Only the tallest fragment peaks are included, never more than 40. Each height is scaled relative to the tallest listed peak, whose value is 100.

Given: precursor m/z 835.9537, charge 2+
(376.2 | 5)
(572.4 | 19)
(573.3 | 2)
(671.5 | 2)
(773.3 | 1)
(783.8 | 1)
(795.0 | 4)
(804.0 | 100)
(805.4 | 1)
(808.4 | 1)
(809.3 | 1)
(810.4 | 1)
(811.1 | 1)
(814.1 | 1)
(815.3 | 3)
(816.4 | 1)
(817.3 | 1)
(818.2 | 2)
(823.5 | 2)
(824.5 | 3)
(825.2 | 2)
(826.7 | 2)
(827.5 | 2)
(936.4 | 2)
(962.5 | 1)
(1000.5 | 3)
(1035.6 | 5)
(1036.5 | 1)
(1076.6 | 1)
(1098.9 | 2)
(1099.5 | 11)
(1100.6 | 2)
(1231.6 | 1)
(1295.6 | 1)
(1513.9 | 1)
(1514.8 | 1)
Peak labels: 376.2 y1 | 572.4 y3 | 573.3 y3 iso1 | 671.5 y4 | 1000.5 b6 | 1099.5 b7 | 1100.6 b7 iso1 | 1295.6 b9
Ranked matches:
1. [TMT6plex]-M[Oxidation]MSNQYVPVK[TMT6plex]	likely
2. [TMT6plex]-MM[Oxidation]SNQYVPVK[TMT6plex]	unlikely
Protein: Uveal autoantigen with coiled-coil domains and ankyrin repeats (UACA, Q9BZF9)
Location: 854-863

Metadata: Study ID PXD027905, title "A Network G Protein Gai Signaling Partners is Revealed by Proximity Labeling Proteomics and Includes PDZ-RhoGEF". The sample material stems from Homo sapiens. Enzyme: trypsin. How were the spectra acquired? On Orbitrap Fusion, using CID. Fragment m/z values are accurate only to about 0.5.